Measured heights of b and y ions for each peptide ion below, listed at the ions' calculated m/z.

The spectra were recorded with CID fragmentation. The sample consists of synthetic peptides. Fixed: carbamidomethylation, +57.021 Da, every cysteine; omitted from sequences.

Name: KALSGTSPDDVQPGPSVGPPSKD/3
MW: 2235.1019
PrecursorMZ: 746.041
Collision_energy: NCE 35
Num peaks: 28
442.230 2 y9++
446.225 1 y4
486.735 1 b10++
519.267 100 y11++
536.269 12 b11++
543.277 10 y5
558.325 4 b6
583.296 15 y12++
600.299 64 y6
632.830 3 y13++
645.357 4 b7
648.825 4 b13++
677.336 4 b14++
699.367 4 y7
769.378 3 b16++
796.384 3 y16++
818.912 15 b17++
839.900 2 y17++
847.423 12 b18++
883.452 5 y9
940.473 3 y10
944.476 2 b20++
972.463 7 b10
987.992 5 b21++
1037.526 68 y11
1071.532 12 b11
1165.585 3 y12
1199.590 33 b12

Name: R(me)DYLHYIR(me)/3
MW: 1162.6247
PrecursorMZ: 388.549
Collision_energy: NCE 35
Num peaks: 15
189.135 12 y1
233.145 2 y3++
286.151 17 b2
302.219 76 y2
350.182 67 b5++
358.216 6 y5++
431.714 7 b6++
439.748 16 y6++
449.214 20 b3
465.282 100 y3
488.256 2 b7++
497.261 4 y7++
562.298 73 b4
602.341 19 y4
699.357 5 b5

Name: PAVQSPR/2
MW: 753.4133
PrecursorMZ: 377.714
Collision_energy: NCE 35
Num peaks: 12
169.097 58 b2
175.119 6 y1
268.166 23 b3
272.172 7 y2
293.669 6 y5++
329.188 2 y6++
359.204 41 y3
396.224 9 b4
483.256 2 b5
487.262 69 y4
586.331 100 y5
657.368 36 y6

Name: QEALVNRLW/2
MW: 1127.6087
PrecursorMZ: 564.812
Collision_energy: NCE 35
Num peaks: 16
205.097 26 y1
258.108 11 b2
318.181 16 y2
329.146 11 b3
400.742 5 y6++
406.225 5 b7++
442.230 11 b4
462.767 37 b8++
474.282 16 y3
541.298 11 b5
588.325 100 y4
687.394 79 y5
800.478 16 y6
811.442 5 b7
871.515 26 y7
924.526 21 b8

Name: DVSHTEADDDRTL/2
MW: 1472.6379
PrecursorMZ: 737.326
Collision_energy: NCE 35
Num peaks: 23
233.150 1 y2
302.135 1 b3
367.669 2 y6++
389.251 28 y3
439.194 17 b4
504.278 99 y4
540.241 25 b5
586.763 52 y10++
619.305 50 y5
621.255 93 b11++
630.279 100 y11++
669.284 27 b6
671.779 41 b12++
679.813 42 y12++
740.321 2 b7
805.369 57 y7
855.348 31 b8
934.411 69 y8
970.375 56 b9
1035.459 98 y9
1085.402 16 b10
1172.518 9 y10
1259.550 7 y11

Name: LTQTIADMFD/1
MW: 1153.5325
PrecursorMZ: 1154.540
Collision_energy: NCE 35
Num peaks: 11
444.245 3 b4
527.181 3 y4
557.329 14 b5
598.218 3 y5
628.366 11 b6
711.302 11 y6
743.393 34 b7
812.349 11 y7
874.434 68 b8
940.408 9 y8
1021.502 100 b9